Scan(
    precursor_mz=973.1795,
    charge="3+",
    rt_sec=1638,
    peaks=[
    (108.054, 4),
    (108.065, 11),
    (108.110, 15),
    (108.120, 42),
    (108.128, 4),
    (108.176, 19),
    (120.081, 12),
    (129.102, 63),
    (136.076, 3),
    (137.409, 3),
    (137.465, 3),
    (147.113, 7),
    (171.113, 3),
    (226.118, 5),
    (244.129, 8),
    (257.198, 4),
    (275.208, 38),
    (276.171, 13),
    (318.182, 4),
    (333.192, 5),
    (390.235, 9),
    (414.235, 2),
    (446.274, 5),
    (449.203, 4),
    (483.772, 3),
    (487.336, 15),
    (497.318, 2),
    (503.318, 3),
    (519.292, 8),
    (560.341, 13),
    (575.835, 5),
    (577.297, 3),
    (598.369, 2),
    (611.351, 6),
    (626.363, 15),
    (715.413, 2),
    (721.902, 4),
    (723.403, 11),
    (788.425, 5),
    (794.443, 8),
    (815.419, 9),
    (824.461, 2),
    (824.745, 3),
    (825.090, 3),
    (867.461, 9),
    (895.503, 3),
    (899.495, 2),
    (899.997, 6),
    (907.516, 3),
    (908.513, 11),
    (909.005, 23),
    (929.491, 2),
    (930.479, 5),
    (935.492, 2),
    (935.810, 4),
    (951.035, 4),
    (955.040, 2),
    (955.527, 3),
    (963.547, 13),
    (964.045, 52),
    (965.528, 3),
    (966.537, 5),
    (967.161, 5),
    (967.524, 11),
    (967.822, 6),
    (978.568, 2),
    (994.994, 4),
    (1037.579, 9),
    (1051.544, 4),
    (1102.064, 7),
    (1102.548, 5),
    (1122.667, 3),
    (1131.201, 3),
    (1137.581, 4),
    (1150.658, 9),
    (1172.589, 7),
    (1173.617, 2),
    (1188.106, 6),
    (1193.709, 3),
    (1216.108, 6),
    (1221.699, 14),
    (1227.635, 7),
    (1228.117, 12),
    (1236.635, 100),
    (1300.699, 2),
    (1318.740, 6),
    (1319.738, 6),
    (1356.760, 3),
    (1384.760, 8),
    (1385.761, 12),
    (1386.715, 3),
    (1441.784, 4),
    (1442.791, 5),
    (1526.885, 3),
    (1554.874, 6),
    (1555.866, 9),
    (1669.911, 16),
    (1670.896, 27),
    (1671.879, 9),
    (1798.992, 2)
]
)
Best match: IGFKPTATLMIDQQTVNRDGEDARLK
Estimated probability: 99%
Mods: none
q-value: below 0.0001
Precursor neutral mass: 2916.517 Da
Annotation:
| m/z | ion |
|---|---|
| 147.11 | y1 |
| 487.34 | y4 |
| 788.43 | y7 |
| 1173.62 | y10 |
| 815.42 | y14(2+) |
| 929.49 | y16(2+) |
| 994.99 | y17(2+) |
| 1051.54 | y18(2+) |
| 1102.06 | y19(2+) |
| 1137.58 | y20(2+) |
| 1188.11 | y21(2+) |
| 1236.64 | y22(2+) |
| 1300.70 | y23(2+) |
| 867.46 | y23(3+) |
| 935.49 | y25(3+) |
| 171.11 | b2 |
| 318.18 | b3 |
| 446.27 | b4 |
| 715.41 | b7 |
| 1216.11 | b22(2+) |
| 129.10 | y1-H2O |
| 1227.64 | y22-H2O(2+) |
| 1228.12 | y22-NH3(2+) |
| 626.36 | b6-H2O |
| 967.16 | prec-H2O(3+) |
| 333.19 | int GFK |
| 120.08 | Imm-F |

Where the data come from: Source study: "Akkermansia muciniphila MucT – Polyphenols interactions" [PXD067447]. organism=Akkermansia muciniphila ATCC BAA-835. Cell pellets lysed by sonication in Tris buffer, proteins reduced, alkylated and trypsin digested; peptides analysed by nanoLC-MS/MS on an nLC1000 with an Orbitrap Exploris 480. Conditions of this sample: strain: MucT (ATCC BAA-835); material: cells; medium: basal medium; treatment: vehicle control; time: 21 h. Cleavage enzyme: trypsin. Acquisition details: instrument Orbitrap Exploris 480, fragmentation HCD.